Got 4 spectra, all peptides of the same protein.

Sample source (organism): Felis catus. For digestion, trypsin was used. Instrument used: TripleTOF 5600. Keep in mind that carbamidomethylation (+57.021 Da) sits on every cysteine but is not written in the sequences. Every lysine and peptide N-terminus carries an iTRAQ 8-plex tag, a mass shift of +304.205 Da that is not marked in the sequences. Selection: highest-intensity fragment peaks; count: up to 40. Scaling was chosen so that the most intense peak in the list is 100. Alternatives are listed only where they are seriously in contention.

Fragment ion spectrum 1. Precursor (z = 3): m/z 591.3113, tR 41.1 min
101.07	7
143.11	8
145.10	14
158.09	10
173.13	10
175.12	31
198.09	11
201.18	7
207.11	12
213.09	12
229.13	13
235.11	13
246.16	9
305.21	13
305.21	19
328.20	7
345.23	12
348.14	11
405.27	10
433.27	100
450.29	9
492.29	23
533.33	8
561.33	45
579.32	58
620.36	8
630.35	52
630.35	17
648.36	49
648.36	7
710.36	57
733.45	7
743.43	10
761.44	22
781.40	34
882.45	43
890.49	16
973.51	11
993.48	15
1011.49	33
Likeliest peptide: QQSLETAMSFVAR (0.99)
Assignments:
m/z 175.12: y1 +R
m/z 246.16: y2 +A
m/z 345.23: y3 +V
m/z 492.29: y4 +F
m/z 579.32: y5 +S
m/z 710.36: y6 +M
m/z 781.40: y7 +A
m/z 882.45: y8 +T
m/z 1011.49: y9 +E
m/z 433.27: b1 +Q
m/z 561.33: b2 +Q
m/z 648.36: b3 +S
m/z 761.44: b4 +L
m/z 890.49: b5 +E
m/z 158.09: y1-17
m/z 229.13: y2-17
m/z 328.20: y3-17
m/z 993.48: y9-18
m/z 630.35: b3-18
m/z 743.43: b4-18
m/z 973.51: b6-18
m/z 405.27: a1
m/z 533.33: a2
m/z 620.36: a3
m/z 733.45: a4
m/z 207.11: internal-SF-28
m/z 235.11: internal-SF
m/z 101.07: Q immonium
m/z 305.21: whole tag

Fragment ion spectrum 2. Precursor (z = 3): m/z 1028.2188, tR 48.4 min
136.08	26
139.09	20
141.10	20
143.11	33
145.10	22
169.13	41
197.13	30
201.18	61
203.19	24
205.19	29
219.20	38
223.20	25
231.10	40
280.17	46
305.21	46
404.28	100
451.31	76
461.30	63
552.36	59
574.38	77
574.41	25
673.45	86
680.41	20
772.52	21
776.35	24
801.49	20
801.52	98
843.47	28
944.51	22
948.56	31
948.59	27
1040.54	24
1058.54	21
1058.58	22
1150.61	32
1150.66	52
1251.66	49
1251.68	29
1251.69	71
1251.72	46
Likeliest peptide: VGLVQFSDTPVTEFSLNTYQTK (0.99)
Assignments:
m/z 451.31: y1 +K
m/z 552.36: y2 +T
m/z 680.41: y3 +Q
m/z 843.47: y4 +Y
m/z 944.51: y5 +T
m/z 1058.58: y6 +N
m/z 404.28: b1 +V
m/z 461.30: b2 +G
m/z 574.38: b3 +L
m/z 673.45: b4 +V
m/z 801.52: b5 +Q
m/z 948.59: b6 +F
m/z 1150.66: b8 +SD
m/z 1251.69: b9 +T
m/z 1040.54: y6-18
m/z 169.13: internal-PV-28
m/z 197.13: internal-PV
m/z 136.08: Y immonium
m/z 305.21: whole tag

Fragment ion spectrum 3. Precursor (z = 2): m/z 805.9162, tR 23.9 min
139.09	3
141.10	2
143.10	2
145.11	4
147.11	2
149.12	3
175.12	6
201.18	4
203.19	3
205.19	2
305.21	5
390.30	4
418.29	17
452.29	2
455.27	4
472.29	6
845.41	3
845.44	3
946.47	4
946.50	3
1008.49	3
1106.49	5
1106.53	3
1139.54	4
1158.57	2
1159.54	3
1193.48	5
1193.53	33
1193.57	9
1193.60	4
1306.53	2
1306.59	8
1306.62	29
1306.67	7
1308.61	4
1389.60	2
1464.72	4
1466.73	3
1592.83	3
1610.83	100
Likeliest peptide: ISCTGGQMPTVR (0.99)
Assignments:
m/z 175.12: y1 +R
m/z 472.29: y4 +PTV
m/z 845.44: y8
m/z 946.47: y9 +T
m/z 1106.49: y10 +C
m/z 1193.53: y11 +S
m/z 418.29: b1 +I
m/z 1008.49: b7
m/z 1139.54: b8 +M
m/z 455.27: y4-17
m/z 390.30: a1
m/z 1610.83: precursor
m/z 305.21: whole tag

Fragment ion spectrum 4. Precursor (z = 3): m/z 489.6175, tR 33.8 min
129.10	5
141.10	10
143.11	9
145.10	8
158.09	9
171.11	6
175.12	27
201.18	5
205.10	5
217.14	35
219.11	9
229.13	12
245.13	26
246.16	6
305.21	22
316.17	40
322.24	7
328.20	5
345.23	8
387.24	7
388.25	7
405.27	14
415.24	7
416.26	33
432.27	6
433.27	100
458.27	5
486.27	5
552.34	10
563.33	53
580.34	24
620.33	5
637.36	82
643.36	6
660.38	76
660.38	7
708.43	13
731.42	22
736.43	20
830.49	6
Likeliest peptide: QFGVAPFAVAR (0.99)
Assignments:
m/z 175.12: y1 +R
m/z 246.16: y2 +A
m/z 345.23: y3 +V
m/z 416.26: y4 +A
m/z 563.33: y5 +F
m/z 660.38: y6 +P
m/z 731.42: y7 +A
m/z 830.49: y8 +V
m/z 433.27: b1 +Q
m/z 580.34: b2 +F
m/z 637.36: b3 +G
m/z 736.43: b4 +V
m/z 158.09: y1-17
m/z 229.13: y2-17
m/z 328.20: y3-17
m/z 643.36: y6-17
m/z 620.33: b3-17
m/z 405.27: a1
m/z 552.34: a2
m/z 708.43: a4
m/z 171.11: internal-VA
m/z 205.10: internal-FG
m/z 217.14: internal-PF-28
m/z 219.11: internal-FA
m/z 245.13: internal-PF
m/z 316.17: internal-APF
m/z 415.24: internal-VAPF
m/z 486.27: internal-PFAVA
m/z 305.21: whole tag

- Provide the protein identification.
  Collagen type VI alpha 3 chain (COL6A3, A0ABI7X184).